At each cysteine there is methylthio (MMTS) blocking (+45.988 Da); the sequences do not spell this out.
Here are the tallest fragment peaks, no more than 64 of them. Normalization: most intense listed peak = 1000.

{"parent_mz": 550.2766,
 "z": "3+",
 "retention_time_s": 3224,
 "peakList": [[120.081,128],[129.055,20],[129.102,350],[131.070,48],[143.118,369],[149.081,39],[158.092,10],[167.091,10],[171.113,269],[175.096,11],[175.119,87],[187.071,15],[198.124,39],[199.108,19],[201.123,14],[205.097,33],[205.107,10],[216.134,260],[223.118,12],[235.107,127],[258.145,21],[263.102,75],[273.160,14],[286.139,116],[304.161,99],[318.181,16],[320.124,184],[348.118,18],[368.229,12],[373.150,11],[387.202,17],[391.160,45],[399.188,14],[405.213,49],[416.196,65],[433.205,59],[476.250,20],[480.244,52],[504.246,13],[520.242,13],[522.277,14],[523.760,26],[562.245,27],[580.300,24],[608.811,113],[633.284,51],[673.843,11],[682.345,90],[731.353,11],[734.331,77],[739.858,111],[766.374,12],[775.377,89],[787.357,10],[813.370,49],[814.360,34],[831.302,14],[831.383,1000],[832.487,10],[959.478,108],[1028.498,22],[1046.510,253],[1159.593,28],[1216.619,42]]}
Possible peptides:
#1 VADFGLSKPTAEEER, 99%
Mods: none
Monoisotopic mass: 1647.8104 Da
Share of listed intensity explained: 86%
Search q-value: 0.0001
Residues whose order the peaks leave open: none
Interpreted peaks: y1 at 175.119; y2 at 304.161; y4 at 562.245; y5 at 633.284; y6 at 734.331; y7 at 831.383; y7^2 at 416.196; y8 at 959.478; y8^2 at 480.244; y9 at 1046.510; y9^2 at 523.760; y10 at 1159.593; y10^2 at 580.300; y12^2 at 682.345; y13^2 at 739.858; y14^2 at 775.377; b2 at 171.113; b3 at 286.139; b4 at 433.205; b12 at 1216.619; b12^2 at 608.811; y1-17 at 158.092; y7-18 at 813.370; y7-17 at 814.360; y9-18 at 1028.498; y14-18^2 at 766.374; a2 at 143.118; a3 at 258.145; a4 at 405.213; int(AD) at 187.071; int(SK-18) at 198.124; int(PT) at 199.108; int(LS) at 201.123; int(FG) at 205.097; int(SK) at 216.134; int(DF-28) at 235.107; int(DF) at 263.102; int(FGL) at 318.181; int(DFG) at 320.124; int(ADFG) at 391.160; int(PTAE) at 399.188; imm(F) at 120.081

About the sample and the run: The sample is from Marchantia polymorpha. Enzyme: trypsin. MS/MS on Orbitrap Exploris 480, fragmentation by HCD.